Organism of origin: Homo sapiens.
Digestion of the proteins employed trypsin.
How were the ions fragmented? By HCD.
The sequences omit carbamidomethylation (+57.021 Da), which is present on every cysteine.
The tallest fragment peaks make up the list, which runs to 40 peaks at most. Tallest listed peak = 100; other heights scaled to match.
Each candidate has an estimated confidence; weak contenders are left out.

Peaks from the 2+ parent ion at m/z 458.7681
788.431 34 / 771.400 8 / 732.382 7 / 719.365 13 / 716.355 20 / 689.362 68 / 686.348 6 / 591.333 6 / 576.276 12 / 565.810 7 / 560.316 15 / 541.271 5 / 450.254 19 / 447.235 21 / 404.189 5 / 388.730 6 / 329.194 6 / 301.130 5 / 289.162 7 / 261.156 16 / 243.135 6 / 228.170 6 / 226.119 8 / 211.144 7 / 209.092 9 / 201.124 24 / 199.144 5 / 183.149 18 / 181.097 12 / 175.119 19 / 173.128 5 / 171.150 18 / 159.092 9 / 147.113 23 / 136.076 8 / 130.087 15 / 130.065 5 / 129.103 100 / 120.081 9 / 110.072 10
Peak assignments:
- 147.113: y1 +K
- 261.156: y2 +N
- 447.235: y3 +W
- 576.276: y4 +E
- 689.362: y5 +L
- 788.431: y6 +V
- 228.170: b2 +KV
- 129.103: y1-H2O
- 130.087: y1-NH3
- 771.400: y6-NH3
- 211.144: b2-NH3
- 450.254: precursor-NH3++
- 159.092: imm(W)
Peptide call: KVLEWNK
Probability correct: 99%
Could also be: none in contention
Elemental formula: C43H69N11O11
Explained intensity: 56%
Protein: Outer dynein arm-docking complex subunit 4 (ODAD4, Q96NG3)
Protein positions: 303-309
Species: Homo sapiens
Precursor neutral mass: 915.522 Da